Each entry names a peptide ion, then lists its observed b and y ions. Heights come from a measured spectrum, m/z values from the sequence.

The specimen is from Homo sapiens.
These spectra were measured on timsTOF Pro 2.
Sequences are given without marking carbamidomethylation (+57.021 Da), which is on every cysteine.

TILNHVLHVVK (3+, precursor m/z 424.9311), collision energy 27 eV
416.26 999 y7^2
473.29 722 y8^2
482.31 734 y4
529.83 914 y9^2
586.37 796 y10^2
595.39 451 y5
678.39 739 b6
694.46 638 y6
791.48 531 b7
831.52 384 y7
945.56 350 y8

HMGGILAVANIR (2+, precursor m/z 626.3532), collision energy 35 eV
269.11 272 b2
326.13 776 b3
383.15 364 b4
402.25 381 y3
473.28 504 y4
496.23 315 b5
572.35 289 y5
643.39 758 y6
680.35 399 b7
756.47 727 y7
850.46 96 b9
869.56 320 y8
926.58 859 y9
983.60 999 y10
1114.64 535 y11

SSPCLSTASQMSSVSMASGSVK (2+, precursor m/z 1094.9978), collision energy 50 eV
545.24 999 b5
548.30 931 y6
632.27 280 b6
865.44 337 y9
1019.45 342 b10
1039.51 382 y11

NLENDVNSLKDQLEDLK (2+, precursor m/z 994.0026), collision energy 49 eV
228.13 717 b2
357.18 992 b3
375.22 586 y3
504.27 340 y4
586.25 594 b5
617.35 767 y5
685.32 999 b6
988.53 268 y8
1302.69 644 y11

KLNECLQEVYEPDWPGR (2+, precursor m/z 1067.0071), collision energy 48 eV
329.19 494 y3
485.27 349 b4
515.27 999 y4
630.30 517 y5
645.30 831 b5
727.35 261 y6
758.39 500 b6
856.39 273 y7
886.45 337 b7
1015.49 430 b8
1019.46 773 y8
1114.56 633 b9
1118.53 343 y9
1375.63 302 y11
1406.66 52 b11
1488.71 209 y12

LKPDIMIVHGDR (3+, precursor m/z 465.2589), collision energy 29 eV
347.17 223 y3
414.21 498 y7^2
484.23 312 y4
528.27 490 y9^2
567.35 182 b5
576.80 583 y10^2
583.29 999 y5
696.38 490 y6
698.39 215 b6
827.42 679 y7
940.50 416 y8
1055.53 579 y9
1152.58 382 y10

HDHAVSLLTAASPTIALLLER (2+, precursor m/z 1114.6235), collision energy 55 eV
461.19 302 b4
560.26 966 b5
643.41 532 y5
647.29 999 b6
714.45 151 y6
760.37 638 b7
873.46 835 b8
1025.64 421 y9
1045.54 335 b10
1112.67 782 y10
1116.58 164 b11
1183.70 381 y11
1355.79 585 y13
1468.87 223 y14